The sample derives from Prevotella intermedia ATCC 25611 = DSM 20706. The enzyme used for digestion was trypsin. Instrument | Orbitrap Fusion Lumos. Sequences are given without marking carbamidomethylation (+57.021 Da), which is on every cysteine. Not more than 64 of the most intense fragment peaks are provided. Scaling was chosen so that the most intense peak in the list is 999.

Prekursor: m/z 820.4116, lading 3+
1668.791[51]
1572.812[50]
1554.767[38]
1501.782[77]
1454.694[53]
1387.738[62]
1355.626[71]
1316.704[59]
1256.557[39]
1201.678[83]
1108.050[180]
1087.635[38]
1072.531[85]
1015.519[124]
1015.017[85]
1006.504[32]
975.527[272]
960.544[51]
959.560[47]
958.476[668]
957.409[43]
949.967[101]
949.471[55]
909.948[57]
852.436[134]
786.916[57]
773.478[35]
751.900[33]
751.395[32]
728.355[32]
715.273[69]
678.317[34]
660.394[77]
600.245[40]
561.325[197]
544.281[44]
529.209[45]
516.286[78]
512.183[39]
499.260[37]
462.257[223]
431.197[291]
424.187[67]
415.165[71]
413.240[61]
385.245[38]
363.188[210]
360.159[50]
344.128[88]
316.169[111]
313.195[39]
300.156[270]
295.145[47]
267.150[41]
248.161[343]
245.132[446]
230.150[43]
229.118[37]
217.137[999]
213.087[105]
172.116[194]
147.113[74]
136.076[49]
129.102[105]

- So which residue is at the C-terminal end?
  K, that is, lysine.

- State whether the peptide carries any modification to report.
  No reportable modification.

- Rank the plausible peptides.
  {"MLADLPDMANADNKGELVVVDTK": 0.99}

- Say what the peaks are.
  147.113 y1, 248.161 y2, 363.188 y3, 462.257 y4, 561.325 y5, 660.394 y6, 773.478 y7, 1087.635 y10, 1201.678 y11, 1316.704 y12, 1387.738 y13, 1501.782 y14, 751.395 y14++, 1572.812 y15, 786.916 y15++, 852.436 y16++, 909.948 y17++, 958.476 y18++, 1015.017 y19++, 1072.531 y20++, 1108.050 y21++, 245.132 b2, 316.169 b3, 431.197 b4, 544.281 b5, 129.102 y1-H2O, 230.150 y2-H2O, 949.471 y18-H2O++, 1006.504 y19-NH3++, 217.137 a2, 516.286 a5, 213.087 int(PD), 229.118 int(DL), 300.156 int(LAD), 344.128 int(PDM), 413.240 int(LADL), 415.165 int(PDMA), 529.209 int(PDMAN), 600.245 int(PDMANA), 751.900 y14++ isotope, 949.967 y18-H2O++ isotope, 1015.519 y19++ isotope

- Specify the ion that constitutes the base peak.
  m/z 217.137 is identified as a2, representing the first 2 residues (ML), charge 1+, minus CO.